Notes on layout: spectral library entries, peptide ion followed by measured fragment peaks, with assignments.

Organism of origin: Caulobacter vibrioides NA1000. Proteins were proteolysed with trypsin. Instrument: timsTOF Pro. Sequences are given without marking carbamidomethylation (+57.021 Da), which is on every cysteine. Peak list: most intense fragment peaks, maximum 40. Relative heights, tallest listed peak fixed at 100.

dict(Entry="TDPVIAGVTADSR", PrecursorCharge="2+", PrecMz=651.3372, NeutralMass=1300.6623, masses=[314.135,343.159,379.151,385.201,401.086,413.203,438.267,445.746,449.090,480.679,493.189,496.277,526.284,539.287,545.309,549.247,549.263,550.732,551.223,573.228,574.233,578.742,580.315,595.227,595.331,597.321,599.329,623.245,631.232,644.751,705.355,776.390,776.443,789.439,889.470,891.477,902.461,988.540,1085.592,1303.522], heights=[8,4,4,4,4,16,6,3,5,4,4,9,14,5,4,6,7,4,3,4,4,6,4,4,4,6,5,5,6,7,38,70,5,4,57,19,4,8,100,8], ann=["b_3","","","","","b_4","PVIAG internal","","","","","","b_5","","","","y_5","","","","","","","","","b_6","","","","","y_7","y_8","","","y_9","","","y_10","y_11",""])
Confidence in the match: near certain